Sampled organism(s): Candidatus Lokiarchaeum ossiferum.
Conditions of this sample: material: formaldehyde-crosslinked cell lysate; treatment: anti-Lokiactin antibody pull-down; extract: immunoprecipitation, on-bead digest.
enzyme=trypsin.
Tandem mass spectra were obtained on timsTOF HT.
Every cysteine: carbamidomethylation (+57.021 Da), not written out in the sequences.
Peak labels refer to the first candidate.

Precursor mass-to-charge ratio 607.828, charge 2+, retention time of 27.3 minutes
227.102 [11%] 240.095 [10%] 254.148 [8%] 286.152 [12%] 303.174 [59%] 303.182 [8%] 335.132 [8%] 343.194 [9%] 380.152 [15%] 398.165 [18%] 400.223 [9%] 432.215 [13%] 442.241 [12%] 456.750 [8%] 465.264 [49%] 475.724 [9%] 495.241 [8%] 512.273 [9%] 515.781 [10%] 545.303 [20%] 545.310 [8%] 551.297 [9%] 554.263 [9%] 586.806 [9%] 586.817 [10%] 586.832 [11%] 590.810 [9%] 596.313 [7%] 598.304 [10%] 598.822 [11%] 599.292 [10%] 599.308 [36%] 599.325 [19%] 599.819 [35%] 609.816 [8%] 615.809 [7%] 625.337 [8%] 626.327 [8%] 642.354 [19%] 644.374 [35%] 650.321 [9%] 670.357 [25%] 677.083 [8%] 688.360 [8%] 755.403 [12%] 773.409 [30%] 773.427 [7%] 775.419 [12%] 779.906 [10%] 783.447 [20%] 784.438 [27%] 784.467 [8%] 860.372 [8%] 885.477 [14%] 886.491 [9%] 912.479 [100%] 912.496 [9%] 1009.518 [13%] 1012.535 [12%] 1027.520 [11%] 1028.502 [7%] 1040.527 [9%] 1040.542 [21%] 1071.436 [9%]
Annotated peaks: 286.15 = y2-NH3+, 303.17 = y2+, 432.22 = y3+, 442.24 = b4+, 456.75 = b8++, 465.26 = y7++, 545.30 = y4+, 554.26 = b5-NH3+, 598.82 = precursor-H2O++, 599.31 = precursor-NH3++, 642.35 = a6+, 644.37 = y5+, 670.36 = b6+, 755.40 = y6-H2O+, 773.41 = y6+, 783.45 = b7+, 912.48 = b8+, 912.50 = y7-NH3+, 1027.52 = y8-NH3+, 1040.54 = b9+
Rank 1: GLDREVLEQR (almost certain, 99%)
PTMs: none
Explained intensity: 52%
Source protein: NAD(P)H-quinone oxidoreductase subunit I, chloroplastic (NEF87_001209, A0ABY6HR14)
Protein positions: 515-524
Protein's organism: Candidatus Lokiarchaeum
Observed mass: 1213.641 Da